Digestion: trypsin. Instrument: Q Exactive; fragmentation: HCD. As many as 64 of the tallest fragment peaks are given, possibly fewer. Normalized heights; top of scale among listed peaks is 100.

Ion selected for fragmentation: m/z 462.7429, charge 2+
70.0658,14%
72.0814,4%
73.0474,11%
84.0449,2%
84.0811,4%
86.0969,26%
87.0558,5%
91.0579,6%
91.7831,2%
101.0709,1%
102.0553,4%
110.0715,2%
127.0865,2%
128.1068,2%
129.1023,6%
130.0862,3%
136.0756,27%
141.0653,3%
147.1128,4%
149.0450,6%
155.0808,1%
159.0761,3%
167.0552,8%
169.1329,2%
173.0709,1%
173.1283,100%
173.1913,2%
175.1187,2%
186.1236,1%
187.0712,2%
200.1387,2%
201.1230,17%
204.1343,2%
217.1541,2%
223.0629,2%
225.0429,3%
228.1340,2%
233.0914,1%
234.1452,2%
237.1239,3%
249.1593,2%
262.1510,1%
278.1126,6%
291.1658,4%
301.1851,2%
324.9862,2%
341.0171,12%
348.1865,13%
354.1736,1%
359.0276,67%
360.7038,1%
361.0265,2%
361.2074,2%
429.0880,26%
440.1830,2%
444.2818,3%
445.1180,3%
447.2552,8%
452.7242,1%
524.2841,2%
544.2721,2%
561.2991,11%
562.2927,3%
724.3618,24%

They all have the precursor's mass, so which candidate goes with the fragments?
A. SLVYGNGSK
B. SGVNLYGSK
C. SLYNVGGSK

C = SLYNVGGSK. Series b and y, matched ions: 5 for A, 3 for B and 8 for C.

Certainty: firm
Marked peaks: y1 147.1128 | y2 234.1452 | y3 291.1658 | y4 348.1865 | y5 447.2552 | y6 561.2991 | y7 724.3618 | b2 201.1230 | y1-H2O 129.1023 | y1-NH3 130.0862 | y6-NH3 544.2721 | y7-NH3²⁺ 354.1736 | a2 173.1283 | int. YN 278.1126 | imm. V 72.0814 | imm. K-NH3 84.0811 | imm. L/I 86.0969 | imm. N 87.0558 | imm. Y 136.0756